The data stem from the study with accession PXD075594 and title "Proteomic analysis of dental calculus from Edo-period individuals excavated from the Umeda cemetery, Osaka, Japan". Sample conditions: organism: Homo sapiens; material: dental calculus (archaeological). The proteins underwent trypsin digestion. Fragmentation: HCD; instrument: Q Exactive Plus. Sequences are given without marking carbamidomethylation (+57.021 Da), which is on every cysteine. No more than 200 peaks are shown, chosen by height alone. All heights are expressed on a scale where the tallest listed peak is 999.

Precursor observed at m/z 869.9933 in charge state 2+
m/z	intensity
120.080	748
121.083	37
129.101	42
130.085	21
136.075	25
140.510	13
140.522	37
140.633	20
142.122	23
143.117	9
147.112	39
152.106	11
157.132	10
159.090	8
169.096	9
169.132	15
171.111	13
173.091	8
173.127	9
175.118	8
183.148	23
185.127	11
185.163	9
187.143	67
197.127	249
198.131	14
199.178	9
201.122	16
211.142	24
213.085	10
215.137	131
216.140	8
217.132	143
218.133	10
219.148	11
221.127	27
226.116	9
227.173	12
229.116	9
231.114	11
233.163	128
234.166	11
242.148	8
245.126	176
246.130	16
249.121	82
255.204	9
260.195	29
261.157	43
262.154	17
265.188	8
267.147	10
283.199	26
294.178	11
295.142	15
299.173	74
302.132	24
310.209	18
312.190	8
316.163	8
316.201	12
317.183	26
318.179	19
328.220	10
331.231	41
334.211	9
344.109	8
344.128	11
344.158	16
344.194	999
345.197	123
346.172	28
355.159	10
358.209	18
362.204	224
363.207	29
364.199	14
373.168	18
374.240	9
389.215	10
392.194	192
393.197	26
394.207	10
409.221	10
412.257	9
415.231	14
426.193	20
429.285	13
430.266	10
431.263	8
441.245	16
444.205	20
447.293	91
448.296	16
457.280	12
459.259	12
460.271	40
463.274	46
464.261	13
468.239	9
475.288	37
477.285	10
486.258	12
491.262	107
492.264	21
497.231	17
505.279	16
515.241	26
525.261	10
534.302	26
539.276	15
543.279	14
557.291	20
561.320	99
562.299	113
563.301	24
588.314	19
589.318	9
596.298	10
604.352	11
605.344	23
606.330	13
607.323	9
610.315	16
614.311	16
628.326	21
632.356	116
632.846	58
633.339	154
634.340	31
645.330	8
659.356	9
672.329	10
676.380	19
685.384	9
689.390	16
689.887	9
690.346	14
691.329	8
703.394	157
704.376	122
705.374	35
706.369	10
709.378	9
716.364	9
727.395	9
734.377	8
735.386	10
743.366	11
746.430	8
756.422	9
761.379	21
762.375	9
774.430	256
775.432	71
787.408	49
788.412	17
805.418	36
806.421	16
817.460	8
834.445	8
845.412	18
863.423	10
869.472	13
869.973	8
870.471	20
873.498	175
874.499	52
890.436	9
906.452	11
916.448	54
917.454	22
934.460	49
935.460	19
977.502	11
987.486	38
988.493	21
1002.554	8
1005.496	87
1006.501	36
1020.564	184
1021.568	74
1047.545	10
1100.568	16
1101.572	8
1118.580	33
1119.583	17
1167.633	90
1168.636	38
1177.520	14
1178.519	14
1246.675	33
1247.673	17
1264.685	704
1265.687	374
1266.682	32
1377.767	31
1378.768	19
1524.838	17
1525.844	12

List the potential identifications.
LTFLPFFVAAATEALK
Reliability: firm, 99%

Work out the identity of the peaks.
immonium F 120.080 | immonium F isotope 121.083 | y_1-H2O 129.101 | y_1-NH3 130.085 | int(VA-CO) 143.117 | y_1 147.112 | int(AL-CO) 157.132 | int(VA) 171.111 | int(AT) 173.091 | int(LP-CO) 183.148 | int(AL) 185.127 | a_2 187.143 | b_2-H2O 197.127 | b_2-H2O isotope 198.131 | int(LP) 211.142 | b_2 215.137 | b_2 isotope 216.140 | int(PF-CO) 217.132 | int(PF-CO) isotope 218.133 | int(TF-CO) 221.127 | int(FL-CO) 233.163 | int(FL-CO) isotope 234.166 | int(VAA) 242.148 | int(PF) 245.126 | int(PF) isotope 246.130 | int(TF) 249.121 | y_2 260.195 | int(FL) 261.157 | int(FF-CO) 267.147 | int(FF) 295.142 | int(ATE) 302.132 | int(FVA) 318.179 | y_3 331.231 | a_3 334.211 | b_3-H2O 344.194 | b_3-H2O isotope 345.197 | int(FLP) 358.209 | b_3 362.204 | b_3 isotope 363.207 | int(AATE) 373.168 | int(FVAA) 389.215 | int(PFF) 392.194 | int(PFF) isotope 393.197 | int(FFV) 394.207 | a_4 447.293 | a_4 isotope 448.296 | b_4-H2O 457.280 | int(TFLP) 459.259 | y_4 460.271 | b_4 475.288 | int(PFFV) 491.262 | int(PFFV) isotope 492.264 | int(FLPF) 505.279 | y_5 561.320 | int(PFFVA) 562.299 | int(PFFVA) isotope 563.301 | y_6 632.356 | y_12^2+ 632.846 | int(PFFVAA) 633.339 | int(PFFVAA) isotope 634.340 | y_7-H2O 685.384 | y_13^2+ 689.390 | y_13^2+ isotope 689.887 | y_7 703.394 | y_8-H2O 756.422 | y_8 774.430 | y_8 isotope 775.432 | y_9 873.498 | y_9 isotope 874.499 | y_10-H2O 1002.554 | y_10 1020.564 | y_10 isotope 1021.568 | y_11 1167.633 | y_11 isotope 1168.636 | y_12-H2O 1246.675 | y_12-H2O isotope 1247.673 | y_12 1264.685 | y_12 isotope 1265.687 | y_12 2nd isotope 1266.682 | y_13 1377.767 | y_13 isotope 1378.768 | y_14 1524.838 | y_14 isotope 1525.844

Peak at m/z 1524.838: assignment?
The signal at m/z 1524.838 corresponds to y_14, namely the last 14 residues (FLPFFVAAATEALK), charge 1+.

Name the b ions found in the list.
b2, b3 and b4.